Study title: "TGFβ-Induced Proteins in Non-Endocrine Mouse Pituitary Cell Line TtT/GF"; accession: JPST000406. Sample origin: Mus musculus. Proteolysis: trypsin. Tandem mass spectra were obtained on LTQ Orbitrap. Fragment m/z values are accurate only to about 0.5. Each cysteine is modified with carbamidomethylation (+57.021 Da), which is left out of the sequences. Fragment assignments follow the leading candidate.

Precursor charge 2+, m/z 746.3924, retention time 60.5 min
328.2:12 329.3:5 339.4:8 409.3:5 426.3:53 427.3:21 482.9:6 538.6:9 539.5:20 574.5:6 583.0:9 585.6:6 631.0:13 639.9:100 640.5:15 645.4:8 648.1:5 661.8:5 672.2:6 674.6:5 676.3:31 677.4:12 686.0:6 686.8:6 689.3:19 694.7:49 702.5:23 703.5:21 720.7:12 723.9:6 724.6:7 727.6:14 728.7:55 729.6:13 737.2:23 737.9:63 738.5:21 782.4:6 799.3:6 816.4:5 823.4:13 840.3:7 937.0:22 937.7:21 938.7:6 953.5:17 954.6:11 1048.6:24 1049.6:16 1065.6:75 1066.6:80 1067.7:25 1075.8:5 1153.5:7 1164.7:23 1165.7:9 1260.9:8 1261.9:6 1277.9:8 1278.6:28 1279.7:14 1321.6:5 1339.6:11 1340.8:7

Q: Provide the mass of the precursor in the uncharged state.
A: In daltons, 1490.770, from (m/z − 1.00728) × 2.

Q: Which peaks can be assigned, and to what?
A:
| m/z | ion |
|---|---|
| 339.4 | y2 |
| 426.3 | y3 |
| 539.5 | y4 |
| 676.3 | y5 |
| 823.4 | y6 |
| 937.7 | y7 |
| 1065.6 | y8 |
| 1164.7 | y9 |
| 583.0 | y9++ |
| 1278.6 | y10 |
| 639.9 | y10++ |
| 328.2 | b3 |
| 427.3 | b4 |
| 816.4 | b7 |
| 953.5 | b8 |
| 1066.6 | b9 |
| 1153.5 | b10 |
| 1339.6 | b11 |
| 1260.9 | y10-H2O |
| 631.0 | y10-H2O++ |
| 1321.6 | b11-H2O |
| 1048.6 | b9-H2O or y8-NH3 |
| 677.4 | y5 M+1 |
| 938.7 | y7 M+1 |
| 954.6 | b8 M+1 |
| 1067.7 | b9 M+1 |
| 1165.7 | y9 M+1 |
| 1261.9 | y10-H2O M+1 |
| 1279.7 | y10 M+1 |
| 1340.8 | b11 M+1 |

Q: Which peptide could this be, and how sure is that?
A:
  NVNVQNFHISWK[Label:13C(6)], 0.99

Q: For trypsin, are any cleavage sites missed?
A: None.

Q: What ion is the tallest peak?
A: It is y10++ at m/z 639.9: the last 10 residues (NVQNFHISWK), charge 2+.

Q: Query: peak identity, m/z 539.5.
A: m/z: 539.5 | Ion: y4 | Description: the last 4 residues (ISWK), charge 1+